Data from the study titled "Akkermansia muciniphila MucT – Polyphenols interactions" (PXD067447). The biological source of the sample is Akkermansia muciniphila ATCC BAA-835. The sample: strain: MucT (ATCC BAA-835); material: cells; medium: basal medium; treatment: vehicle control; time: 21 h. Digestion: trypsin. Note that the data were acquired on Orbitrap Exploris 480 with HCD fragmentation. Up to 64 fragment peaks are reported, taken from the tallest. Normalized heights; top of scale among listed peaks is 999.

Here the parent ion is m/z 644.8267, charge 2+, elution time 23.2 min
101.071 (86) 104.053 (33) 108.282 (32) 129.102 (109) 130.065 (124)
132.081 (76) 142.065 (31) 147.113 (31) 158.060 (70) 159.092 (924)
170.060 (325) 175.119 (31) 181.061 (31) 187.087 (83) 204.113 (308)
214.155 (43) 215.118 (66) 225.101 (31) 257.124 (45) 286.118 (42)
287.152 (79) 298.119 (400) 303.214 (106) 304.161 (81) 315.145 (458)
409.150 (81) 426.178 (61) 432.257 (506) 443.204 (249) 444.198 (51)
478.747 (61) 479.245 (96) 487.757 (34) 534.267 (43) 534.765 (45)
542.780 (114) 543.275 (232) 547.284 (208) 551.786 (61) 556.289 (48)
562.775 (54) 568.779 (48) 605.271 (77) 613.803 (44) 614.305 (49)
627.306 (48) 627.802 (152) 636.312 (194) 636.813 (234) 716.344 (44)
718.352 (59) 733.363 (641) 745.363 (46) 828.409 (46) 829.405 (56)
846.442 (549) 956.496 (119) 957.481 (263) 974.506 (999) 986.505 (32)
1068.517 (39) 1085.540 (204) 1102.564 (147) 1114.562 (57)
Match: WQQIWDERK
Assignment confidence: 99%
Molecular formula: C59H85N17O16
Monoisotopic mass: 1287.6360 Da
Mass error: +2.2 ppm
Cleavages seen: 8 of 8
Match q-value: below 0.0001
From protein: Leucine--tRNA ligase (leuS, B2UM29)
Organism: Akkermansia muciniphila
Observed mass: 1287.639 Da
Order taken from the database: none
Peak annotations:
imm. Q	101.071
y_1-H2O	129.102
y_1	147.113
imm. W	159.092
internal QQ	257.124
a_2	287.152
b_2-NH3	298.119
y_2	303.214
b_2	315.145
b_3-NH3	426.178
y_3	432.257
b_3	443.204
y_7-H2O++	478.747
y_7-NH3++	479.245
y_7++	487.757
y_8-H2O++	542.780
y_8-NH3++	543.275
y_4	547.284
y_8++	551.786
b_4	556.289
prec-NH3++	636.312
prec-NH3++ iso1	636.813
y_5	733.363
y_6	846.442
y_7-H2O	956.496
y_7-NH3	957.481
y_7	974.506
y_8-NH3	1085.540
y_8	1102.564